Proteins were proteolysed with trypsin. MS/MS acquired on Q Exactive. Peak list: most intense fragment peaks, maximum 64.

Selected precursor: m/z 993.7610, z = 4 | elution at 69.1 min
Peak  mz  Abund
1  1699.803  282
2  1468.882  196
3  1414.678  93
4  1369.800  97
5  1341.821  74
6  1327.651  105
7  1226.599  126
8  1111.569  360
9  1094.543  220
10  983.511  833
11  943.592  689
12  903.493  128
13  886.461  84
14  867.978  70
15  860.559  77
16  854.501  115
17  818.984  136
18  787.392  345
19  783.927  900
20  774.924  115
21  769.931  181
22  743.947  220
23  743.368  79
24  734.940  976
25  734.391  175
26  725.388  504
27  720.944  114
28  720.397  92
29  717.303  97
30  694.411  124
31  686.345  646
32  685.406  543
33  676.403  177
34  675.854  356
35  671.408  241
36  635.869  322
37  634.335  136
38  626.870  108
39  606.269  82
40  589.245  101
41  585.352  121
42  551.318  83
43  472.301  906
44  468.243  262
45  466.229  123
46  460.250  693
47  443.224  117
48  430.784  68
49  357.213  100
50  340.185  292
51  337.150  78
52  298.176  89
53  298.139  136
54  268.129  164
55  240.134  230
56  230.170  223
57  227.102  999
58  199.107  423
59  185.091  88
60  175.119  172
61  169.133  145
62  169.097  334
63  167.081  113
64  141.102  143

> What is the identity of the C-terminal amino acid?
That is arginine (R).

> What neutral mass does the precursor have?
3971.015 Da, i.e. (m/z − 1.00728) × 4.

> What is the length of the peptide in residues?
Length: 33 residues.

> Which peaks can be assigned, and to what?
y1 at 175.119, y4 at 460.250, y6 at 686.345, y7 at 787.392, y8 at 886.461, y9 at 983.511, y10 at 1111.569, y11 at 1226.599, y12 at 1327.651, y13 at 1414.678, y16 at 1699.803, b4 at 860.559, b4++ at 430.784, b7++ at 634.335, b9++ at 734.391, b10++ at 783.927, b12++ at 867.978, b13++ at 903.493, y4-NH3 at 443.224, y10-NH3 at 1094.543, b5-H3PO4 at 943.592, b5-H3PO4++ at 472.301, b7-H3PO4++ at 585.352, b8-H3PO4++ at 635.869, b8-H2O++ at 675.854, b9-H3PO4 at 1369.800, b9-H3PO4++ at 685.406, b9-H2O++ at 725.388, b10-H3PO4 at 1468.882, b10-H3PO4++ at 734.940, b10-H2O++ at 774.924, b12-H3PO4++ at 818.984, b13-H3PO4++ at 854.501, PA-CO internal at 141.102, PS-H2O internal at 167.081, PA internal at 169.097, PS internal at 185.091, TP internal at 199.107, PE internal at 227.102, PAA internal at 240.134, APE internal at 298.139, PVT internal at 298.176, PEL internal at 340.185, PAAPE internal at 466.229, PELQ internal at 468.243, PSTSTD internal at 589.245, cleaved tag at 230.170

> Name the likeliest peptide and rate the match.
(tmt)-SSVK(tmt)T(ph)PETVVPAAPELQPSTSTDQPVTPEPTSR (confidence 98%)

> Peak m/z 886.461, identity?
The signal at m/z 886.461 corresponds to y8, namely the last 8 residues (VTPEPTSR), charge 1+.

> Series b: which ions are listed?
b4, b7, b9, b10, b12 and b13.